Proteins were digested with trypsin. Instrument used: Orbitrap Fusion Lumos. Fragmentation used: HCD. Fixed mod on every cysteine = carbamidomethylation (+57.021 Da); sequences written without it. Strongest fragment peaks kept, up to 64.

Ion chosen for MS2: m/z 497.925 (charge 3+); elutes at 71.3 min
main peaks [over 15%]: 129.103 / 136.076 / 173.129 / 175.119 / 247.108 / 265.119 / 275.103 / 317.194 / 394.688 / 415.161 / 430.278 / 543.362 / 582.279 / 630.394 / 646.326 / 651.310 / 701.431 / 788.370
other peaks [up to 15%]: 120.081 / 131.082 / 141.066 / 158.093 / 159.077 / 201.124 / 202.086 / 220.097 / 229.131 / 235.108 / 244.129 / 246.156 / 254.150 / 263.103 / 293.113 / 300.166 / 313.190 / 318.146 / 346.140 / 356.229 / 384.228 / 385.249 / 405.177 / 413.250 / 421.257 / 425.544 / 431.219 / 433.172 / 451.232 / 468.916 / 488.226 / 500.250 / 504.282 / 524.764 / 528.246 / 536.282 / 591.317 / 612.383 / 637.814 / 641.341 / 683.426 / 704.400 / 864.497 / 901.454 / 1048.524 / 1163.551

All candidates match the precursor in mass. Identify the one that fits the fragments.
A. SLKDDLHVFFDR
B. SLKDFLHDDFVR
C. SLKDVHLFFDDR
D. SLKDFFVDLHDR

The answer is SLKDFLHDDFVR, option B. Count of matched b and y ions: 7 for A, 16 for B, 8 for C and 10 for D.

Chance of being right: 0.99
Peak identities:
175.119,y1+
421.257,y3+
536.282,y4+
651.310,y5+
788.370,y6+
394.688,y6++
901.454,y7+
451.232,y7++
1048.524,y8+
524.764,y8++
1163.551,y9+
582.279,y9++
646.326,y10++
431.219,y10+++
468.916,y11+++
201.124,b2+
591.317,b5+
704.400,b6+
158.093,y1-NH3+
637.814,y10-NH3++
173.129,a2+
504.282,LKDF internal
120.081,F immonium